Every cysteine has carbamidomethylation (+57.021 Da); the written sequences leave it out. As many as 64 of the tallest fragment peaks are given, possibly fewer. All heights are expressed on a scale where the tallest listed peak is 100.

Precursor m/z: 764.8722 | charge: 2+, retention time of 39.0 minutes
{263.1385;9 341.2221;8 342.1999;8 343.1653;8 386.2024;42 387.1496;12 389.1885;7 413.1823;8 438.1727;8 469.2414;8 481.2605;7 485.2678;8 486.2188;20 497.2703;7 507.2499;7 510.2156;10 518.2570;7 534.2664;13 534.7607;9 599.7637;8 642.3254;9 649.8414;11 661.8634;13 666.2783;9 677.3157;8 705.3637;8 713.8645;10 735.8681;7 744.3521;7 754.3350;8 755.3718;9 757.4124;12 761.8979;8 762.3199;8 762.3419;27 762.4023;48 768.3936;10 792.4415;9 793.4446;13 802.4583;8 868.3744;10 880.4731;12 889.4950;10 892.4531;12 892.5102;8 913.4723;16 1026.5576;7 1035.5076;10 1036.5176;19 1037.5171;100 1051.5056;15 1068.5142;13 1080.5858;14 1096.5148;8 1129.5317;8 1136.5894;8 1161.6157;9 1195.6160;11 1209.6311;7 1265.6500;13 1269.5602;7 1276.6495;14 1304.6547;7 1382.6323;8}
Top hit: HDN[+0.9840]GGFQVDQVALK [65%]
Fragment assignments:
{263.1385;9(?) 341.2221;8(?) 342.1999;8(?) 343.1653;8(?) 386.2024;42(?) 387.1496;12(?) 389.1885;7(?) 413.1823;8(?) 438.1727;8(?) 469.2414;8(?) 481.2605;7(?) 485.2678;8(?) 486.2188;20(?) 497.2703;7(?) 507.2499;7(?) 510.2156;10(?) 518.2570;7(?) 534.2664;13(?) 534.7607;9(?) 599.7637;8(b11++) 642.3254;9(?) 649.8414;11(?) 661.8634;13(?) 666.2783;9(?) 677.3157;8(?) 705.3637;8(?) 713.8645;10(?) 735.8681;7(?) 744.3521;7(?) 754.3350;8(?) 755.3718;9(?) 757.4124;12(?) 761.8979;8(?) 762.3199;8(?) 762.3419;27(?) 762.4023;48(?) 768.3936;10(?) 792.4415;9(?) 793.4446;13(?) 802.4583;8(?) 868.3744;10(?) 880.4731;12(?) 889.4950;10(?) 892.4531;12(?) 892.5102;8(?) 913.4723;16(?) 1026.5576;7(?) 1035.5076;10(?) 1036.5176;19(?) 1037.5171;100(?) 1051.5056;15(?) 1068.5142;13(?) 1080.5858;14(?) 1096.5148;8(?) 1129.5317;8(?) 1136.5894;8(?) 1161.6157;9(y11) 1195.6160;11(?) 1209.6311;7(?) 1265.6500;13(?) 1269.5602;7(b12) 1276.6495;14(y12) 1304.6547;7(?) 1382.6323;8(b13)}

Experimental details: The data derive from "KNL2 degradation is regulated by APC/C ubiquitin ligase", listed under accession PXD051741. Material from Arabidopsis thaliana was analysed. Protease used: trypsin. Tandem mass spectra were obtained on maXis.